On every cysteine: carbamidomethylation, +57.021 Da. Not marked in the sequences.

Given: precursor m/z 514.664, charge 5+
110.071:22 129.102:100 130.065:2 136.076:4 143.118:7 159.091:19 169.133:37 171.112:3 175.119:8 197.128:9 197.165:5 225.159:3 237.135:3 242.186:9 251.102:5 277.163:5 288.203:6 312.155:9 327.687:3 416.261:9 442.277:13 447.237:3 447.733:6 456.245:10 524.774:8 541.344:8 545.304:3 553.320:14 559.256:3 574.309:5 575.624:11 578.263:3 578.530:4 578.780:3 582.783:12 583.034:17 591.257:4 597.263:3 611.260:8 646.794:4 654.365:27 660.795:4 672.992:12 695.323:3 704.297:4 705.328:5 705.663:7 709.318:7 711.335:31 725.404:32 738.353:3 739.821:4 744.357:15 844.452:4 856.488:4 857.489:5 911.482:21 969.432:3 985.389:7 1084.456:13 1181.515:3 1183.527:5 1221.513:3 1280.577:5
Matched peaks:
imm H 110.07
imm Y 136.08
imm W 159.09
int(PV-CO) 169.13
y1+ 175.12
int(PV) 197.13
b2-NH3+ 225.16
int(VH) 237.14
b2+ 242.19
y4++ 277.16
y2+ 288.20
int(PVD) 312.16
y5++ 327.69
y3+ 416.26
y7-H2O++ 447.24
y7-NH3++ 447.73
y7++ 456.25
y8++ 524.77
y4+ 553.32
y9++ 574.31
y13+++ 575.62
y5+ 654.37
b16+++ 672.99
y16+++ 711.34
y6+ 725.40
y17+++ 744.36
y7+ 911.48
Best hit: LKPVDYEYREEVHWATHQLR (confidence 99%)
Mods: none | Calculated monoisotopic mass: 2568.2874 Da | Taxon: Homo sapiens | Precursor neutral mass: 2568.284 Da | Stretches of unproven order: L1-K2, D5-E7, Y8-E11

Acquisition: This sample is of Homo sapiens origin. The protein sample was treated with trypsin for digestion. Fragmented using HCD.